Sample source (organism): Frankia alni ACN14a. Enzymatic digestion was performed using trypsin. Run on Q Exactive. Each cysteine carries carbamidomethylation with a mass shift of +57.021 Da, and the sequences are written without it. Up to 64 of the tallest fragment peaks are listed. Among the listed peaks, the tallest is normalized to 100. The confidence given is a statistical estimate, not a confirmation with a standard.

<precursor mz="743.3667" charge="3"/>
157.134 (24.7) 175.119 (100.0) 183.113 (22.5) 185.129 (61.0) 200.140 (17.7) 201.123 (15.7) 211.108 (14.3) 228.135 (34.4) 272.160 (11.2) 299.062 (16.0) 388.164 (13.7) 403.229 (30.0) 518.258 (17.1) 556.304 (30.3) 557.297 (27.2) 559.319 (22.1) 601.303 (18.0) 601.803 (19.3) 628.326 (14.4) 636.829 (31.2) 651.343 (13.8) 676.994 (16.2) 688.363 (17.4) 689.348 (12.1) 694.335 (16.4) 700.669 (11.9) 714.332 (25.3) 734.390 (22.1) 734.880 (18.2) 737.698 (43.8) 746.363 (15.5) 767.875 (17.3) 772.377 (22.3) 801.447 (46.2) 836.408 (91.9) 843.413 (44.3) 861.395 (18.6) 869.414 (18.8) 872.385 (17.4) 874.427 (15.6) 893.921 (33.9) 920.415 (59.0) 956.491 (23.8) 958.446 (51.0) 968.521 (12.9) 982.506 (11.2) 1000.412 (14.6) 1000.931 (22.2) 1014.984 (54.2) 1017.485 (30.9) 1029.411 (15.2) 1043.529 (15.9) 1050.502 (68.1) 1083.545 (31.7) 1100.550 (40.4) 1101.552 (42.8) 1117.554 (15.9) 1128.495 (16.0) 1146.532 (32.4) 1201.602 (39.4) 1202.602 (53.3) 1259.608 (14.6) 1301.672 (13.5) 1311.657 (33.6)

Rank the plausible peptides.
KAIEDHFDREADIEAALER - 99%

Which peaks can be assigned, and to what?
175.119: y1; 183.113: b2-NH3; 200.140: b2; 557.297: b5; 559.319: y5; 636.829: y11(2+); 676.994: y17(3+); 688.363: y6; 700.669: y18(3+); 714.332: b12(2+); 737.698: precursor-NH3(3+); 767.875: y13(2+); 801.447: y7; 836.408: y14(2+); 893.921: y15(2+); 958.446: y16(2+); 1014.984: y17(2+); 1050.502: y18(2+)
Further peaks fit a co-eluting peptide: IAVTGSIATDHLMR (2+), giving 185.129: b2; 556.304: y4; 772.377: y6; 843.413: y7; 1043.529: y9; 1100.550: y10; 1201.602: y11